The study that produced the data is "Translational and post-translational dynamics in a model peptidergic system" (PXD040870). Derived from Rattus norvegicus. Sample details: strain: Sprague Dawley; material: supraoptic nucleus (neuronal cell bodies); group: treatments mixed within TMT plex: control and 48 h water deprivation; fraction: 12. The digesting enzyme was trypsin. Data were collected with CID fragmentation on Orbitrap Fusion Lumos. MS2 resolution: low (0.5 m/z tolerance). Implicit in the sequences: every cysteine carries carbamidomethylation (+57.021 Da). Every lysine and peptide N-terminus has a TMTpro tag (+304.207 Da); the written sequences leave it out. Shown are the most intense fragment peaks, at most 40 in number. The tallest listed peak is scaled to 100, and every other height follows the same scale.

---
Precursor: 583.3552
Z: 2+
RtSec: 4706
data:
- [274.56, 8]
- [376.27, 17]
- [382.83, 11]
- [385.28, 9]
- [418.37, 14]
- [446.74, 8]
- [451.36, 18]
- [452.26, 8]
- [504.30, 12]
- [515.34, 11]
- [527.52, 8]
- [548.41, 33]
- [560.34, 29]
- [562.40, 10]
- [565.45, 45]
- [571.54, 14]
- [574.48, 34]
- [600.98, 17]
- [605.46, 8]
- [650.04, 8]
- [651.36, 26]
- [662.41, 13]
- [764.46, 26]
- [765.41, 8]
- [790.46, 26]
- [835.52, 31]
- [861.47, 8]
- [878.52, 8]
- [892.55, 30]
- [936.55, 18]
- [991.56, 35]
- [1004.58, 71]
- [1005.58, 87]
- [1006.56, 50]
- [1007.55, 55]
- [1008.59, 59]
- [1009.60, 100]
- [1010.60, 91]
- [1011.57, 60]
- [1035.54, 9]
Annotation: b7 (991.56), prec-H2O(2+) (574.48), b5 (835.52), b6 (892.55), b4 (764.46), y7 (790.46), b3 (651.36), b1 (376.27), y6 (662.41), b2 (504.30), y5 (515.34), y4-NH3 (385.28), b4+i (765.41)
Possible sequences:
1. AQFLAGVR 99%
Mods: only the fixed ones
Theoretical neutral mass: 1164.6940 Da
Mass error: +1.6 ppm
Share of listed intensity explained: 25%
From protein: Acetylcholinesterase (Ache, P37136)
Protein positions: 388-395